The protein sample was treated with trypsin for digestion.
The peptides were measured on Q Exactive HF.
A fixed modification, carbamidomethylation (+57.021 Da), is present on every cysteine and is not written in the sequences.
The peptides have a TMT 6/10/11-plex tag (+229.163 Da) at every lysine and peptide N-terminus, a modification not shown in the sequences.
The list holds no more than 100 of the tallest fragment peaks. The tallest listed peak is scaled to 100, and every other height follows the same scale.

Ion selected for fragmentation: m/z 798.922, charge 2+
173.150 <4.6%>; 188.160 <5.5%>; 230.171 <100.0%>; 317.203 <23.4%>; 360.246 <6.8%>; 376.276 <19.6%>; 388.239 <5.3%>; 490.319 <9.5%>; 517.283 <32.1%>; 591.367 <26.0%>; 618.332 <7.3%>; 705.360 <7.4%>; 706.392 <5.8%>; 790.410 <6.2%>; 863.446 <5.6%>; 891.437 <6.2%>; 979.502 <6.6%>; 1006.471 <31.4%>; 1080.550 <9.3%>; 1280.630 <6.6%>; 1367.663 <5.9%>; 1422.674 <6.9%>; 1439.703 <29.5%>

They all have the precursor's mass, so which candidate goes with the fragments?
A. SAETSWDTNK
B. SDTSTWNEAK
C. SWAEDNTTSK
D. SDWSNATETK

SAETSWDTNK, choice A. Match counts for b and y ions: 14 for A, 3 for B, 3 for C and 3 for D.

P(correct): 0.99
Ions assigned:
- y1, 376.276
- y2, 490.319
- y3, 591.367
- y4, 706.392
- y6, 979.502
- y7, 1080.550
- y9, 1280.630
- b1, 317.203
- b2, 388.239
- b3, 517.283
- b4, 618.332
- b5, 705.360
- b6, 891.437
- b7, 1006.471
- a2, 360.246
- a6, 863.446
- parent-NH3 2+, 790.410
- tag ion, 230.171